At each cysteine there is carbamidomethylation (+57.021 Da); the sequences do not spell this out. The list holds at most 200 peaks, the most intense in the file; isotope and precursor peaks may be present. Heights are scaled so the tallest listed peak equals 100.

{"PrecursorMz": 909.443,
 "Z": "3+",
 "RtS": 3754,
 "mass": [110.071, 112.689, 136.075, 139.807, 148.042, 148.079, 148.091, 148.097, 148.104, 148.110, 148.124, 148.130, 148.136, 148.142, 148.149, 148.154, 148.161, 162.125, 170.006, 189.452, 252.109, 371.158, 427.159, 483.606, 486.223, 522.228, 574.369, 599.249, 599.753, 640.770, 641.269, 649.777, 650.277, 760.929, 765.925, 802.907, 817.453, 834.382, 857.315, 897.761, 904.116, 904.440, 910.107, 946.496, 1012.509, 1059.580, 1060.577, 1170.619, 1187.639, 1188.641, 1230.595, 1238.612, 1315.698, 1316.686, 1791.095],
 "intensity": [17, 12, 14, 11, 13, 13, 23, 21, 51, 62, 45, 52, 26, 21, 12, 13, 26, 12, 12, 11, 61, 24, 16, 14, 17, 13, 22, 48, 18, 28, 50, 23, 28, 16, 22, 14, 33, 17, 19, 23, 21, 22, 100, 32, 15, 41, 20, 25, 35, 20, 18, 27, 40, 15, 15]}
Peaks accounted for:
y5: 574.369
y7 +NE: 817.453
y8 +E: 946.496
y9 +L: 1059.580
y10 +Q: 1187.639
y11 +Q: 1315.698
b2 +HN: 252.109
b10++: 599.249
b11++ +T: 649.777
b14++ +IQQ: 834.382
y10-NH3: 1170.619
b3-H2O: 371.158
b11-H2O++: 640.770
int LENE: 486.223
immonium H: 110.071
immonium Y: 136.075
b10++ iso1: 599.753
b11++ iso1: 650.277
y9 iso1: 1060.577
y10 iso1: 1188.641
Best match: HNHDLSSYQDTIQQLENELRGTK
Confidence in the match: 90%
Formula: C114H180N36O42; Intensity explained: 40%; Backbone bonds with an ion: 9 of 22; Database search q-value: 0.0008; Organism: Homo sapiens; Observed mass: 2725.307 Da; Order taken from the database: H1-N2, H3-D10, N17-E18, L19-K23

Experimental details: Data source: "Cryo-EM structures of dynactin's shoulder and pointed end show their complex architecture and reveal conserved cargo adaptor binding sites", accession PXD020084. Organism of origin: Homo sapiens. The sample: run type: fraction series; material: purified dynactin complex from brain; treatment: BS3 crosslinking; dose: 1.5 mM BS3; time: 2 hours crosslinking at 4 °C; extract: strong cation exchange crosslink enrichment; fraction: SCX fractions 24-27. Peptides were generated by digestion with trypsin. Note that the instrument was Orbitrap Fusion Lumos.